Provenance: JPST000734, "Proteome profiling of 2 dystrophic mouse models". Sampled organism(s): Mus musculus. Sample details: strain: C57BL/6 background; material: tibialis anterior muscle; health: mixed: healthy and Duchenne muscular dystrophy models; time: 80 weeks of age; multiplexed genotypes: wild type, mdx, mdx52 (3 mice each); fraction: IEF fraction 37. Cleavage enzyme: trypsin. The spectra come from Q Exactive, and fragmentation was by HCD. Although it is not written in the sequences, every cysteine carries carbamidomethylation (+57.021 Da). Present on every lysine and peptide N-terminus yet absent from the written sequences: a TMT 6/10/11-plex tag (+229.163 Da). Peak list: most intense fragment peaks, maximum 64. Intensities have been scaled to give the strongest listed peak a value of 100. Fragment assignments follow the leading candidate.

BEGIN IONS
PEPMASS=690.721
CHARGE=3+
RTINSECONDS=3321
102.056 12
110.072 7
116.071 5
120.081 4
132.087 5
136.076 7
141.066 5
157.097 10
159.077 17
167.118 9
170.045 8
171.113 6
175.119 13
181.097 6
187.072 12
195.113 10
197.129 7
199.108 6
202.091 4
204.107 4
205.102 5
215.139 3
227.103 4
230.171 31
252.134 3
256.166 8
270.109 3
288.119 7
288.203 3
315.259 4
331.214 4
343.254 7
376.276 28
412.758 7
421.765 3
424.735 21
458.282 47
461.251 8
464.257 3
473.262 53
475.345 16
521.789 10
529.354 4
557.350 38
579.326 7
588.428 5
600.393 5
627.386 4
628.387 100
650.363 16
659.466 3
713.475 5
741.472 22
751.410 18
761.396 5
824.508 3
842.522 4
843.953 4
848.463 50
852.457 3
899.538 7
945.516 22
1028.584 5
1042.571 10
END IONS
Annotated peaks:
| m/z | ion |
|---|---|
| 628.387 | b4 |
| 473.262 | y8^2 |
| 848.463 | y7 |
| 458.282 | b2 |
| 557.350 | b3 |
| 230.171 | intact tag |
| 945.516 | y8 |
| 741.472 | b5 |
| 424.735 | y7^2 |
| 751.410 | y6 |
| 159.077 | int TG |
| 650.363 | y5 |
| 175.119 | y1 |
| 102.056 | imm(E) |
| 187.072 | int GE |
| 195.113 | int PP |
| 1042.571 | y9 |
| 521.789 | y9^2 |
| 167.118 | int PP-CO |
| 461.251 | y3-NH3 |
| 579.326 | y4 |
| 197.129 | int IT-H2O |
| 899.538 | b7 |
| 288.119 | int TGE |
| 343.254 | b1 |
| 171.113 | int VA |
| 181.097 | int PT-H2O |
| 199.108 | int PT |
| 600.393 | a4 |
| 1028.584 | b8 |
| 141.066 | int TG-H2O |
| 713.475 | a5 |
| 842.522 | b6 |
| 227.103 | int EP |
| 529.354 | a3 |
| 315.259 | a1 |
| 270.109 | int TGE-H2O |
| 464.257 | y8-H2O^2 |
| 824.508 | b6-H2O |
| 288.203 | y2 |
| 215.139 | int IT |
What it could be: {"LDVAITGEPPPTATW[Trp->Kynurenin]LR": "90%"}
Modified residues: oxidation to kynurenine on W15; Formula: C91[13C]4H153N22[15N]O28; Theoretical neutral mass: 2069.1360 Da; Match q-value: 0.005; Organism: Mus musculus; Order taken from the database: T14-W15